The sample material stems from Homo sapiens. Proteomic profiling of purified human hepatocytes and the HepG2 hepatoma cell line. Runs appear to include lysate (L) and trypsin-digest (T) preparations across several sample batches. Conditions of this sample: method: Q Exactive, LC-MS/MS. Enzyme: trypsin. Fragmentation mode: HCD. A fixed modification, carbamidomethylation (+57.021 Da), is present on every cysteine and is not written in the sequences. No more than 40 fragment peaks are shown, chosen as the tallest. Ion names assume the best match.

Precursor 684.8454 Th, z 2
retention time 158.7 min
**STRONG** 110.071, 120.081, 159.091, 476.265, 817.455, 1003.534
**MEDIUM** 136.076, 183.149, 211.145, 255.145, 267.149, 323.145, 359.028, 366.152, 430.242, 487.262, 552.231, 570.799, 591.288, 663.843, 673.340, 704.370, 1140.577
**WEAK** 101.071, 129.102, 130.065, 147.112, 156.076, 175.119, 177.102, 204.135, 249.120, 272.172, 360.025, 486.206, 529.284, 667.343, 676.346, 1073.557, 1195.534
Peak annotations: 175.119 = y1 +R; 272.172 = y2 +P; 476.265 = y4 +GF; 591.288 = y5 +D; 704.370 = y6 +L; 817.455 = y7 +L; 1003.534 = y8 +W; 570.799 = y9++ +H; 366.152 = b3 +(carb)-GQH; 552.231 = b4 +W; 255.145 = y2-NH3; 101.071 = immonium Q; 110.071 = immonium H; 120.081 = immonium F; 159.091 = immonium W
Call: (carb)-GQHWLLDGFPR
Confidence: confident
Modifications: carbamylation on the N-terminus
Formula: C63H89N19O16
Precursor mass error: +2.0 ppm
Share of listed intensity explained: 63%
Species: Homo sapiens
Measured neutral mass: 1367.676 Da
Stretches of unproven order: G1-Q2, G8-F9